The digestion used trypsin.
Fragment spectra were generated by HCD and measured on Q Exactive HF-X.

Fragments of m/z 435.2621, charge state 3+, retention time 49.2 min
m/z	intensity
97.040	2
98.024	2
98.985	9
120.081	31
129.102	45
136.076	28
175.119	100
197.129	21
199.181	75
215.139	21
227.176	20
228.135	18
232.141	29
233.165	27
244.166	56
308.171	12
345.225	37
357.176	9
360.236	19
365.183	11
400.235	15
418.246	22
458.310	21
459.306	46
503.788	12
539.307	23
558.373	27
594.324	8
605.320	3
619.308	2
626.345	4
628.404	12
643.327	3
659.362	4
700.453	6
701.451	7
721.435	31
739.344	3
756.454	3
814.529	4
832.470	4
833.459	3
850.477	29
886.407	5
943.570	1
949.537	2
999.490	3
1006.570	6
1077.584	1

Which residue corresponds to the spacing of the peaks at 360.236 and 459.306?
The residue mass of valine (V) is 99.068, which matches the gap of 99.070.

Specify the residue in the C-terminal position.
Residue: lysine (K).

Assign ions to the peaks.
360.236: y3, 459.306: y4, 558.373: y5, 721.435: y6, 850.477: y7, 1006.570: y9, 503.788: y9^2, 539.307: y10^2, 227.176: b2, 129.102: y1-H2O, 832.470: y7-H2O, 833.459: y7-NH3, 199.181: a2, 228.135: int(AGV), 357.176: int(AGVE), 136.076: imm Y

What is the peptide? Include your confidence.
LLAGVEYVVGRK
Probability correct: 0.99
Apparently also in the isolation window: IGHIFWENYK (3+, m/z 436.22): 308.171: b3, 739.344: y5, 886.407: y6, 999.490: y7